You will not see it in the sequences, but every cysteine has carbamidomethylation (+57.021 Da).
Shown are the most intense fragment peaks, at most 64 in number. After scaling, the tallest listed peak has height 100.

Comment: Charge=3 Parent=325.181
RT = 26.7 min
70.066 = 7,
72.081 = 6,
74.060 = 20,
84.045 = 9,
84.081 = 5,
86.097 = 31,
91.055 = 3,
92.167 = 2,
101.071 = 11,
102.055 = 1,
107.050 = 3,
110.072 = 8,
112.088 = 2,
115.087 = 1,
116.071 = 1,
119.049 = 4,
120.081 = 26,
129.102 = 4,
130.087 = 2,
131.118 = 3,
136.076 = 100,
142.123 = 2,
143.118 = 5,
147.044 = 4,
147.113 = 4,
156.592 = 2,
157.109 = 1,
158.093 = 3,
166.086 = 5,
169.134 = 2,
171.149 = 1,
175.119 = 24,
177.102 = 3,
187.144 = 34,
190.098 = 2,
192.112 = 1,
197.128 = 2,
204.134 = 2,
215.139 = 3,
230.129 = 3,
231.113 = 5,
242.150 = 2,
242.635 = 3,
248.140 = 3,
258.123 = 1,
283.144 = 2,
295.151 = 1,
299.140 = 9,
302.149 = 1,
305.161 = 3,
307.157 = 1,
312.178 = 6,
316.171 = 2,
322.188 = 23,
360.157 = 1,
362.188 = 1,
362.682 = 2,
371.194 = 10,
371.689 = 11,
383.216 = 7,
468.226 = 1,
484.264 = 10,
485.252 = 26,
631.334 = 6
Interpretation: TLQFTAHR, probability 0.99
Modifications: none
Molecular formula: C43H68N14O12
Matched intensity: 48%
Backbone bonds with an ion: 6 of 7
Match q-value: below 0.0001
Taxon: Mus musculus
Interpreted peaks: 74.06 [a1+], 84.05 [imm(Q-NH3)], 86.10 [imm(L/I)], 101.07 [imm(Q)], 110.07 [imm(H)], 112.09 [imm(R-NH3)], 120.08 [imm(F)], 156.59 [y2++], 157.11 [y1-H2O+], 158.09 [y1-NH3+], 175.12 [y1+], 187.14 [a2+], 192.11 [y3++], 197.13 [b2-H2O+], 215.14 [b2+], 242.15 [internal LQ], 242.64 [y4++], 295.15 [y2-NH3+], 312.18 [y2+], 316.17 [y5++], 371.19 [y6-H2O++], 371.69 [y6-NH3++], 383.22 [y3+], 484.26 [y4+], 631.33 [y5+]

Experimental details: The sample was prepared from Mus musculus. The sample: material: brain tryptic digest; dose: 100 ng peptide injected. The enzyme used for digestion was trypsin. Recorded with HCD fragmentation (instrument: Q Exactive).